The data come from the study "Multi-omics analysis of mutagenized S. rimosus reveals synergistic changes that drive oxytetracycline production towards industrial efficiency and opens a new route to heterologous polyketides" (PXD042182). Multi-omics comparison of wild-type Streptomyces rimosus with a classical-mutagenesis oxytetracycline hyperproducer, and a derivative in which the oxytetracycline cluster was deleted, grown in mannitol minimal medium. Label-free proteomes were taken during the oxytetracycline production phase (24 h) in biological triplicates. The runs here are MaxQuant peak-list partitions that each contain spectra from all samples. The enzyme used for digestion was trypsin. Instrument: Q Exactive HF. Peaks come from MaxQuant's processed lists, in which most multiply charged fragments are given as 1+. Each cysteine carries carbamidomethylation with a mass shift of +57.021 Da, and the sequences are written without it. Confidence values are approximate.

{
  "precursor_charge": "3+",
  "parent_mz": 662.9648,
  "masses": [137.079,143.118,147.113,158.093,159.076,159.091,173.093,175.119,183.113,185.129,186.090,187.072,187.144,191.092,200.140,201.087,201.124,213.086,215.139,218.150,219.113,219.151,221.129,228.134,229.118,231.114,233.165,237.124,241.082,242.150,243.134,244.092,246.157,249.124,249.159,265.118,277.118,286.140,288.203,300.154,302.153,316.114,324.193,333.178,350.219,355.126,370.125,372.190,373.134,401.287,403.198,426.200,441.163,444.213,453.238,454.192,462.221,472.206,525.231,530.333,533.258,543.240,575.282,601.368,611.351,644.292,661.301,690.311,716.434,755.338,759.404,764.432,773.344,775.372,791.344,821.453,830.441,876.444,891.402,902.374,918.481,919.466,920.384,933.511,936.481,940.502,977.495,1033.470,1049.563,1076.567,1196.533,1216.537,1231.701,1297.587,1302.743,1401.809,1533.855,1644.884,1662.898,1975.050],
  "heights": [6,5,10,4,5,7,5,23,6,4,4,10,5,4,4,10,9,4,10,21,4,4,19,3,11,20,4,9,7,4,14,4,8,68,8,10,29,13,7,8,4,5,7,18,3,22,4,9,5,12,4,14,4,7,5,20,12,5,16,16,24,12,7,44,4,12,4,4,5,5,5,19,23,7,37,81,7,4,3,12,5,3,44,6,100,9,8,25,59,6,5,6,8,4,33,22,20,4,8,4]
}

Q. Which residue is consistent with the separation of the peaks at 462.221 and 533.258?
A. The residue matching the gap of 71.037 is alanine (A), residue mass 71.037.

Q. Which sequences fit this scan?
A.
- EGADVAFTYLEEEAEDAK	99%

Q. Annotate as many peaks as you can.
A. {"y1": 147.11, "a2": 159.08, "b2": 187.07, "y2-H2O": 200.14, "y2-NH3": 201.12, "y2": 218.15, "internal GAD": 244.09, "internal ADV": 286.14, "internal AED": 316.11, "y3": 333.18, "b4-H2O": 355.13, "b4": 373.13, "y4-H2O": 444.21, "b5-H2O": 454.19, "y4": 462.22, "b5": 472.21, "b6-H2O": 525.23, "y5": 533.26, "b6": 543.24, "y6-H2O": 644.29, "b7": 690.31, "b8-H2O": 773.34, "y8-H2O": 902.37, "y8": 920.38, "y9": 1033.47, "b11": 1196.53, "y11": 1297.59}

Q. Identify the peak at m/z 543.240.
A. It is b6 at m/z 543.240: the first 6 residues (EGADVA), charge 1+.